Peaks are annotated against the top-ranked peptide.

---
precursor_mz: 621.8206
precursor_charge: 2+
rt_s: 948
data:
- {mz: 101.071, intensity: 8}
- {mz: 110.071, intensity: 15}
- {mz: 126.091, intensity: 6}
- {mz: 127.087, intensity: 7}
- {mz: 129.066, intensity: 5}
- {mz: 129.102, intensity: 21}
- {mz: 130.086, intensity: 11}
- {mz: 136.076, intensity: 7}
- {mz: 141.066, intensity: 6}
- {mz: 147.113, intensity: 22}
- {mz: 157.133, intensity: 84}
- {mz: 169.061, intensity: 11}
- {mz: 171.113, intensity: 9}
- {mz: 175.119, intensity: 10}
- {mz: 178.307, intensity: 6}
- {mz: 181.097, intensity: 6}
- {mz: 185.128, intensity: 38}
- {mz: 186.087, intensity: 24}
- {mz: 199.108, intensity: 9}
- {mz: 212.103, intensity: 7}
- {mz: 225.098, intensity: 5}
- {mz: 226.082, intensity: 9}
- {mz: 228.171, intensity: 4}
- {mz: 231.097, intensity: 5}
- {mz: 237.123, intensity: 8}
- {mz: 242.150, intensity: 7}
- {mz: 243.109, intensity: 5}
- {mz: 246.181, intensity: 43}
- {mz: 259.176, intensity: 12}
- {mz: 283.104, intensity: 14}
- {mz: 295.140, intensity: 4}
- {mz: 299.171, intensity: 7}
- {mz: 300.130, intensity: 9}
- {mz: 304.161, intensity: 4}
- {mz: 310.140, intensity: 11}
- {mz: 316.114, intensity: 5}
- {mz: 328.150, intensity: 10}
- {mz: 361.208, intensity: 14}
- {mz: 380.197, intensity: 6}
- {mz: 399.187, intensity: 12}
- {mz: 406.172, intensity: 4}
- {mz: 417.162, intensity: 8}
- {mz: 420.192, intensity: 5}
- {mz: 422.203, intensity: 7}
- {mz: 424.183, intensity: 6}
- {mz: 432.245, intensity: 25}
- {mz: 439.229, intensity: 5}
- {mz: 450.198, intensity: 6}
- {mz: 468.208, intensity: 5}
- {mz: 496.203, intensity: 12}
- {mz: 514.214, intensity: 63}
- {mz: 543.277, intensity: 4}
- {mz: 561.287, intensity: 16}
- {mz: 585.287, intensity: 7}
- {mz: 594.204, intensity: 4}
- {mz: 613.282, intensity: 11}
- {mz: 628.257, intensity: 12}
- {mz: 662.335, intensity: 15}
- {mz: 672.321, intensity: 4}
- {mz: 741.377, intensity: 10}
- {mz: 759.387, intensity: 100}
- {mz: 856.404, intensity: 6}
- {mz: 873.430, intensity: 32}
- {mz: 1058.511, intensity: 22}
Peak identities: 147.11 [y1 +K] | 246.18 [y2 +V] | 361.21 [y3 +D] | 432.25 [y4 +A] | 561.29 [y5 +E] | 662.34 [y6 +T] | 759.39 [y7 +P] | 380.20 [y7++] | 873.43 [y8 +N] | 1058.51 [y10 +GQ] | 185.13 [b2 +AL] | 242.15 [b3 +G] | 129.10 [y1-H2O] | 130.09 [y1-NH3] | 228.17 [y2-H2O] | 543.28 [y5-H2O] | 741.38 [y7-H2O] | 856.40 [y8-NH3] | 157.13 [a2] | 171.11 [int LG] | 181.10 [int PT-H2O] | 186.09 [int GQ] | 199.11 [int PT] | 212.10 [int NP] | 231.10 [int TE] | 243.11 [int QN] | 299.17 [int LGQ] | 300.13 [int GQN] | 310.14 [int PTE-H2O] | 316.11 [int EAD] | 328.15 [int PTE] | 399.19 [int PTEA] | 417.16 [int TEAD] | 514.21 [int PTEAD] | 613.28 [int PTEADV] | 101.07 [immonium Q]
Peptide call: ALGQNPTEADVK (almost certain)
Modified residues: none | Theoretical neutral mass: 1241.6252 Da | Bonds covered: 10 of 11 | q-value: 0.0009 | Observed mass: 1241.627 Da | Order not shown by the fragments: A1-L2

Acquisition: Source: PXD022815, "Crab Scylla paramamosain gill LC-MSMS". organism=Scylla paramamosain. Gill proteins extracted with 8 M urea and sonication, cleaned up, separated by SDS-PAGE in five fractions, in-gel trypsin digestion, fractions pooled; C18 nanoLC with 194 min gradient on Orbitrap Fusion Lumos, DDA HCD; MaxQuant LFQ. Peptides were generated by digestion with trypsin. Recorded with HCD fragmentation (instrument: Orbitrap Fusion Lumos).